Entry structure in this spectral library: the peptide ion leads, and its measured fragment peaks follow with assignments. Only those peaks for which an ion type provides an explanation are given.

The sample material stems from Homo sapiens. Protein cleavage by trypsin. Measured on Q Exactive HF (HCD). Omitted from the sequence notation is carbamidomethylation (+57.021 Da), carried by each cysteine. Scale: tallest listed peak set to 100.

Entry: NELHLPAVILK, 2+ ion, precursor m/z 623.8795
1. 86.097 100% "immonium L/I"
2. 110.071 21% "immonium H"
3. 129.102 18% "y1-18"
4. 130.086 9% "y1-17"
5. 147.113 21% "y1"
6. 216.098 9% "a2"
7. 244.092 24% "b2"
8. 260.196 19% "y2"
9. 357.176 11% "b3"
10. 373.280 6% "y3"
11. 381.248 7% "internal LPAV"
12. 445.793 10% "y8^2"
13. 494.235 17% "b4"
14. 502.336 8% "y9^2"
15. 607.317 27% "b5"
16. 615.367 7% "prec-17^2"
17. 640.436 31% "y6"
18. 753.525 15% "y7"
19. 874.475 12% "b8"
20. 890.580 15% "y8"
21. 987.559 13% "b9"
Estimated probability: 0.99

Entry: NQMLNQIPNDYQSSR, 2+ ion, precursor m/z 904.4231
1. 175.119 3% "y1"
2. 226.083 3% "b2-17"
3. 243.108 34% "b2"
4. 349.182 4% "y3"
5. 356.192 4% "internal LNQ"
6. 357.122 2% "b3-17"
7. 374.149 21% "b3"
8. 477.239 3% "y4"
9. 487.234 12% "b4"
10. 601.270 3% "b5"
11. 640.304 8% "y5"
12. 711.331 3% "b6-18"
13. 712.313 4% "b6-17"
14. 729.335 15% "b6"
15. 755.323 4% "y6"
16. 825.397 8% "b7-17"
17. 842.421 4% "b7"
18. 949.397 5% "y8-17"
19. 966.425 100% "y8"
20. 1079.517 17% "y9"
21. 1190.548 3% "y10-17"
22. 1207.567 9% "y10"
23. 1321.630 26% "y11"
24. 1434.687 5% "y12"
Estimated probability: 0.99

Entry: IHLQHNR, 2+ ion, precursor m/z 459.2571
1. 110.072 44% "immonium H"
2. 112.087 7% "immonium R-17"
3. 175.119 8% "y1"
4. 223.156 25% "a2"
5. 251.151 67% "b2"
6. 364.233 14% "b3"
7. 402.715 100% "y6^2"
8. 426.218 12% "y3"
9. 554.281 35% "y4"
10. 667.361 75% "y5"
Estimated probability: 0.98

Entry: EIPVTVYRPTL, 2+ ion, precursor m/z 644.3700
1. 102.055 13% "a1"
2. 136.076 24% "immonium Y"
3. 215.139 59% "a2"
4. 243.133 29% "b2"
5. 280.166 5% "internal PVT-18"
6. 298.177 15% "internal PVT"
7. 514.300 15% "y9-18^2"
8. 523.306 46% "y9^2"
9. 649.364 34% "y5"
10. 748.440 20% "y6"
11. 849.483 100% "y7"
12. 948.545 13% "y8"
13. 1045.603 45% "y9"
Estimated probability: 0.99

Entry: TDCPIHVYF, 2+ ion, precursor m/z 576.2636
1. 86.097 50% "immonium L/I"
2. 110.072 26% "immonium H"
3. 120.081 37% "immonium F"
4. 133.043 100% "immonium C(cam)"
5. 136.076 76% "immonium Y"
6. 166.086 50% "y1"
7. 189.087 43% "a2"
8. 209.139 9% "internal HV-28"
9. 217.082 60% "b2"
10. 235.144 7% "internal VY-28"
11. 237.136 27% "internal HV"
12. 263.139 24% "internal VY"
13. 276.064 9% "internal DC"
14. 329.149 27% "y2"
15. 348.202 31% "internal PIH"
16. 349.117 8% "a3"
17. 362.656 14% "b6^2"
18. 377.111 21% "b3"
19. 400.197 6% "internal HVY"
20. 412.190 8% "b7^2"
21. 447.271 36% "internal PIHV"
22. 468.226 10% "y7^2"
23. 508.234 18% "internal CPIH"
24. 565.276 22% "y4"
25. 610.334 14% "internal PIHVY"
26. 696.312 6% "a6"
27. 706.297 6% "b6-18"
28. 724.306 20% "b6"
29. 775.412 32% "y6"
30. 795.384 6% "a7"
31. 823.374 19% "b7"
32. 935.443 19% "y7"
33. 986.444 6% "b8"
Estimated probability: 0.98